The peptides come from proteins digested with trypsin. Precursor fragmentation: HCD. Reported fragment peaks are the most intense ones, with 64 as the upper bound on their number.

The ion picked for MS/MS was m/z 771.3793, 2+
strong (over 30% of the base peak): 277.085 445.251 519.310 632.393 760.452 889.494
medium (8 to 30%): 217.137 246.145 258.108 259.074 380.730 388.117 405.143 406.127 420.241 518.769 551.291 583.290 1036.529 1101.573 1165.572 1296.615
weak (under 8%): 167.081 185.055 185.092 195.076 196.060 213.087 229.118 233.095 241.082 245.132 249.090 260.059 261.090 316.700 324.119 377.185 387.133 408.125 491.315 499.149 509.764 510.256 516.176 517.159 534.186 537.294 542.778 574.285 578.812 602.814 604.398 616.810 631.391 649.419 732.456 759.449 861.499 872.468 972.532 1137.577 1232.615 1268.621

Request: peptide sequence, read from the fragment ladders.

The precursor m/z of 771.3793 at charge 2+ translates to a neutral mass of 1540.744 Da.

b ladder, starting at 1.007 for a proton, read from the N-terminus:
b1 420.241: +419.234 = D with the terminal +304.21
b2 519.310: +99.069 = V
b3 632.393: +113.083 = L/I
b4 760.452: +128.059 = Q
b5 889.494: +129.042 = E
b6 1036.529: +147.035 = M(+15.99)
b7 1165.572: +129.043 = E
b8 1296.615: +131.043 = M
MH+ less water exceeds the last b ion by 227.13, corresponding to possibly A + R, or L/I + N, or Q + V (order not shown)

Combined: (tmtpro)-DVLQEM(ox)EM[227.13 Da]. These steps give only the mass of each gap. L stands for leucine or isoleucine, which have the same mass.

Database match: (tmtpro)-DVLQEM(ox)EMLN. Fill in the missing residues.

LN accounts for the 227.13 gap (calc. 227.127).
Total: 1540.744 Da calculated, 1540.744 Da from the precursor.

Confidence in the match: 99%
What each peak is: 246.15 -> y2; 377.19 -> y3; 420.24 -> b1; 519.31 -> b2; 632.39 -> b3; 760.45 -> b4; 889.49 -> b5; 1036.53 -> b6; 1165.57 -> b7; 1296.62 -> b8; 229.12 -> y2-NH3; 872.47 -> b5-NH3; 972.53 -> b6-CH4SO; 1101.57 -> b7-CH4SO; 1232.62 -> b8-CH4SO; 491.32 -> a2; 604.40 -> a3; 732.46 -> a4; 861.50 -> a5; 1137.58 -> a7; 1268.62 -> a8; 217.14 -> int ML-CO; 233.10 -> int EM-CO; 245.13 -> int ML; 249.09 -> int EM(ox)-CO; 258.11 -> int QE; 259.07 -> int EM(ox)-H2O; 261.09 -> int EM; 277.09 -> int EM(ox); 387.13 -> int QEM(ox)-H2O; 388.12 -> int EM(ox)E-H2O; 405.14 -> int QEM(ox); 406.13 -> int EM(ox)E; 408.13 -> int M(ox)EM; 534.19 -> int QEM(ox)E